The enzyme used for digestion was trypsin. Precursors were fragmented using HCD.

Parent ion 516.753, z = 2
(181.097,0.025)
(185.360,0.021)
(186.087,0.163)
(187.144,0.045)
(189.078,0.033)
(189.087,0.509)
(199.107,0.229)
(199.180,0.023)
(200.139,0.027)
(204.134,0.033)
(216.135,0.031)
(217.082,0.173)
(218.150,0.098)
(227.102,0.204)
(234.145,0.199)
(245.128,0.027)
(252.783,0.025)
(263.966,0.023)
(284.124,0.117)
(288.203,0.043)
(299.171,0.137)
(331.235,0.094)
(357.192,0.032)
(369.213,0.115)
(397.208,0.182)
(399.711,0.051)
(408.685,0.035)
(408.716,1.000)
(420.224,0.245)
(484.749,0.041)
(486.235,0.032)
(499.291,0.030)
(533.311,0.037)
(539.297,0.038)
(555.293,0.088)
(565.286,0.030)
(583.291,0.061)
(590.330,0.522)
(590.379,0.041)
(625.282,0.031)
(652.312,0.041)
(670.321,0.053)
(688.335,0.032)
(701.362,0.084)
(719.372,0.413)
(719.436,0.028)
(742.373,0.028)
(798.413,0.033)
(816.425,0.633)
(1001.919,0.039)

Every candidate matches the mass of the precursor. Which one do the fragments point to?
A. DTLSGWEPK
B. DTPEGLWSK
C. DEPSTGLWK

Answer: B
Matched b and y ions by option: 3 for A, 8 for B and 0 for C.

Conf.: 99%
Fragment assignments: y7(2+) at 408.716, y7 at 816.425, y5 at 590.330, a2 at 189.087, y6 at 719.372, y3 at 420.224, int TP at 199.107, int PE at 227.102, y2 at 234.145, int PEGL at 397.208, b2 at 217.082, int PEG at 284.124, y6-H2O at 701.362, int PEGLW at 583.291, int PEGLWS at 670.321, y7-H2O(2+) at 399.711, y4 at 533.311, y7-H2O at 798.413, int EGLW at 486.235, int GLW at 357.192, y2-H2O at 216.135, int TP-H2O at 181.097